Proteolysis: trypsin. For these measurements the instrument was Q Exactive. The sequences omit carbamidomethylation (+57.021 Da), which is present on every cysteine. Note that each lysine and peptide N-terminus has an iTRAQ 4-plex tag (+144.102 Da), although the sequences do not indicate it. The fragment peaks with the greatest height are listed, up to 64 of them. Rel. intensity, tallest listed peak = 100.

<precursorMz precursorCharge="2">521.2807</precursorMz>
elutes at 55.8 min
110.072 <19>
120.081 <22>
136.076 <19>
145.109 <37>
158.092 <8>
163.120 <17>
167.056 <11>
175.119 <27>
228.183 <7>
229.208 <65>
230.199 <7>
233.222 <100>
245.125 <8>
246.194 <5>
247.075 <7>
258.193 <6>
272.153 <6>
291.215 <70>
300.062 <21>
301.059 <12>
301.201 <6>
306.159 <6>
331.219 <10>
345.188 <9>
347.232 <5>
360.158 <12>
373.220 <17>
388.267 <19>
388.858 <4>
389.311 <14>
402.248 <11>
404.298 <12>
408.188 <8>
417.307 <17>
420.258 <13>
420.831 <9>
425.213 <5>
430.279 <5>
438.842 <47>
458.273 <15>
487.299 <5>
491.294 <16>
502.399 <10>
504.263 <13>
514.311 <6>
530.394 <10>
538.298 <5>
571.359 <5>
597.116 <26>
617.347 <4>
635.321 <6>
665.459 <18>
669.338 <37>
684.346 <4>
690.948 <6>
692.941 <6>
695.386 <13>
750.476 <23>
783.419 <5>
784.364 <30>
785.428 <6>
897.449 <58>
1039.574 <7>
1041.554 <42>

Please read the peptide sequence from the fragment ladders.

Neutral mass 1040.547 Da (precursor m/z 521.2807, 2+).

Start at 19.018 (water plus a proton) and follow the y series from the C-terminus:
y1 175.119: +156.101 = R
y3 425.213: +250.094 = a gap that could be S + Y
y4 538.298: +113.085 = L/I
y5 669.338: +131.040 = M
y6 784.364: +115.026 = D
Remaining mass between the last y ion and MH+: 257.19 = L/I with the terminal +144.10

Stepping through the b ions from the N-terminus, beginning from a proton (1.007):
b1 258.193: +257.186 = L/I with the terminal +144.10
b2 373.220: +115.027 = D
b3 504.263: +131.043 = M
b4 617.347: +113.084 = L/I
Beyond the last b ion, up to the whole peptide (MH+, less water): 406.20 = residues left unassigned

Putting the steps together: LDML(250.094 Da)R. This is not a full sequence. Read L as L or I.

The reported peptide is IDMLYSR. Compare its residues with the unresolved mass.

Gap 250.094 -> YS (250.095)
Total: 1040.545 Da calculated, 1040.547 Da from the precursor.

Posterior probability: 99%
Peak identities: 175.119 (y1), 425.213 (y3), 538.298 (y4), 669.338 (y5), 784.364 (y6), 258.193 (b1), 373.220 (b2), 504.263 (b3), 617.347 (b4), 158.092 (y1-NH3), 245.125 (y2-NH3), 408.188 (y3-NH3), 230.199 (a1), 1041.554 (p), 136.076 (imm Y), 145.109 (cleaved tag)